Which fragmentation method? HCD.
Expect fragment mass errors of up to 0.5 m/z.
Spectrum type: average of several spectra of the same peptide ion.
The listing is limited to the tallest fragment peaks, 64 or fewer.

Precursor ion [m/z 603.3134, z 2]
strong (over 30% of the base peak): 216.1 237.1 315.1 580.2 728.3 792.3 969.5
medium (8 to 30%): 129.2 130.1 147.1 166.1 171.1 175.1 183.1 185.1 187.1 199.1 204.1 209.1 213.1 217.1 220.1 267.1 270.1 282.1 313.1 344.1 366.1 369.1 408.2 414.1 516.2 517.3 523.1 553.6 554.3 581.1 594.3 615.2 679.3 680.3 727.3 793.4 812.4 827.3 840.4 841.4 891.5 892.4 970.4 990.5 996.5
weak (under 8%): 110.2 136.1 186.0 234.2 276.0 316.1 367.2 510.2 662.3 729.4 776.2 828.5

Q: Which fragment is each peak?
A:
147.1  y1
204.1  y2
408.2  y4
523.1  y5
580.2  y6
679.3  y7
792.3  y8
891.5  y9
990.5  y10
216.1  b2
315.1  b3
414.1  b4
129.2  y1-H2O
662.3  y7-NH3
199.1  b2-NH3
510.2  b5-NH3
594.3  precursor-H2O++
581.1  y6 isotope
680.3  y7 isotope
793.4  y8 isotope
892.4  y9 isotope

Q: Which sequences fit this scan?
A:
- TNVVLVGDGM[Oxidation]GK: 0.99

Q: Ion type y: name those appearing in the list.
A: y1, y2, y4, y5, y6, y7, y8, y9 and y10.

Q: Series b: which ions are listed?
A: b2, b3 and b4.